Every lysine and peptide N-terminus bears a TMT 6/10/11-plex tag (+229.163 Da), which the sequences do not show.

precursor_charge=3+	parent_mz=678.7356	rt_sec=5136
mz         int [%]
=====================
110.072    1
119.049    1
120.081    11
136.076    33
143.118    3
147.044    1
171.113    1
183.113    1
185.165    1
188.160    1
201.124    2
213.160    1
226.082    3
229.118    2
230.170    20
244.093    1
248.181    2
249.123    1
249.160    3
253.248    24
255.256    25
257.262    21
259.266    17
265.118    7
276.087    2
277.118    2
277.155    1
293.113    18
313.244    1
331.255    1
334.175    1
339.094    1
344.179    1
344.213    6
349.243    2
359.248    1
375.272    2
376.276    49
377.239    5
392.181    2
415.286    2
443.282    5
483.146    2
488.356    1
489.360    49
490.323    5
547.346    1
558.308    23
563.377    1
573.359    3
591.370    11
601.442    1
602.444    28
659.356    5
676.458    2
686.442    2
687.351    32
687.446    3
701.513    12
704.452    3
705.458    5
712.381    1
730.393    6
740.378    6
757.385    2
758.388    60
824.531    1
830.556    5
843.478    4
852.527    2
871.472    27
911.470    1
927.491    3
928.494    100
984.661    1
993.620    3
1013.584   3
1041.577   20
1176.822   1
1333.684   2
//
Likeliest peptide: NVDEALGIYEVLIK
How sure: 99%
Modified residues: only the fixed ones; Elemental formula: C88[13C]8H158N18[15N]2O27; Precursor mass error: +1.7 ppm; Intensity explained: 76%; Taxon: Pisum sativum; Measured neutral mass: 2033.185 Da; Stretches of unproven order: none
Peak identities: 376.28 y1, 489.36 y2, 602.44 y3, 701.51 y4, 830.56 y5, 993.62 y6, 344.21 b1, 443.28 b2, 558.31 b3, 687.35 b4, 758.39 b5, 871.47 b6, 928.49 b7, 1041.58 b8, 1333.68 b10, 359.25 y1-NH3, 573.36 y8-H2O++, 740.38 b5-H2O, 911.47 b7-NH3, 415.29 a2, 659.36 a4, 730.39 a5, 843.48 a6, 1013.58 a8, 143.12 LG-CO internal, 171.11 LG internal, 185.17 VL-CO internal, 201.12 EV-CO internal, 213.16 VL internal, 229.12 EV internal, 249.16 IY-CO internal, 265.12 YE-CO internal, 277.16 IY internal, 293.11 YE internal, 334.18 GIY internal, 392.18 YEV internal, 136.08 imm. Y, 230.17 tag ion

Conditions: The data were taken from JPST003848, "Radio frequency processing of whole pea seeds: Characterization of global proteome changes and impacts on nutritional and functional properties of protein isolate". The biological material was derived from Lathyrus oleraceus subsp. oleraceus. Sample conditions: material: seed protein isolate. Enzyme used for proteolysis: trypsin. Note that the instrument was Q Exactive.